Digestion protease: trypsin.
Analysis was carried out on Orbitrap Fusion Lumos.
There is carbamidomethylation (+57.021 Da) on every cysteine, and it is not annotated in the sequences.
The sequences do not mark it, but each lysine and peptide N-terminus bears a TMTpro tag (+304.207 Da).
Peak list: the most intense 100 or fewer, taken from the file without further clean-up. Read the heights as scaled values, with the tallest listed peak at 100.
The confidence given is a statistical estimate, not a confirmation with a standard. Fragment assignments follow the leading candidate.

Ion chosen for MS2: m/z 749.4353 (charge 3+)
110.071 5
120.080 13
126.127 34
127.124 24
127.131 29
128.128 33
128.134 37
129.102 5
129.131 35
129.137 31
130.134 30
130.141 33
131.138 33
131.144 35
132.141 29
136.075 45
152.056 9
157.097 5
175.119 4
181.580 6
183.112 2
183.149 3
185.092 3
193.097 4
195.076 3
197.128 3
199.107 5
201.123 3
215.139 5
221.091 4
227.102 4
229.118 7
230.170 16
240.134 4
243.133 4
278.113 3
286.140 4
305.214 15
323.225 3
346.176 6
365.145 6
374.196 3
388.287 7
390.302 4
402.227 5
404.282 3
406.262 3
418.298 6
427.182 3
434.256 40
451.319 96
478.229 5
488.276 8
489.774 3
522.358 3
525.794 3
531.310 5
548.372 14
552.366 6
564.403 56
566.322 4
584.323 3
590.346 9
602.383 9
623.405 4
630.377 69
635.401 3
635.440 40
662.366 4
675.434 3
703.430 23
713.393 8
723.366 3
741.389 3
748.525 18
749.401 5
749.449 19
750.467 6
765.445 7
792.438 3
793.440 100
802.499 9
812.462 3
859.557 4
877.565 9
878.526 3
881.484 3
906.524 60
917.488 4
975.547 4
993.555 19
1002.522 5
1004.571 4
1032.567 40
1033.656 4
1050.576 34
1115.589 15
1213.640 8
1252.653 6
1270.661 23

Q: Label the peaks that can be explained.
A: 451.319 y1 +K | 564.403 y2 +I | 635.440 y3 +A | 877.565 y5 +EL | 1033.656 y7 +GV | 434.256 b1 +E | 531.310 b2 +P | 630.377 b3 +V | 793.440 b4 +Y | 906.524 b5 +L | 993.555 b6 +S | 1050.576 b7 +G | 1213.640 b8 +Y | 1270.661 b9 +G | 859.557 y5-H2O | 590.346 y8-NH3++ | 975.547 b6-H2O | 1032.567 b7-H2O | 1252.653 b9-H2O | 406.262 a1 | 602.383 a3 | 765.445 a4 | 878.526 a5 | 129.102 int(GV-CO) | 157.097 int(GV) | 183.112 int(LS-H2O) | 193.097 int(GY-CO) | 197.128 int(PV) | 201.123 int(LS) | 215.139 int(EL-CO) | 221.091 int(GY) | 229.118 int(VE) | 243.133 int(EL) | 278.113 int(GYG) | 286.140 int(GVE) | 365.145 int(SGYG) | 136.075 imm. Y | 305.214 intact tag | 126.127 reporter ion | 127.124 reporter ion | 127.131 reporter ion | 128.128 reporter ion | 128.134 reporter ion | 129.131 reporter ion | 129.137 reporter ion | 130.134 reporter ion | 130.141 reporter ion | 131.138 reporter ion | 131.144 reporter ion | 132.141 reporter ion

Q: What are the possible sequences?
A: EPVYLSGYGVELAIK [firm]

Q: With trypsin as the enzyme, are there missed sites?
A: No missed cleavages.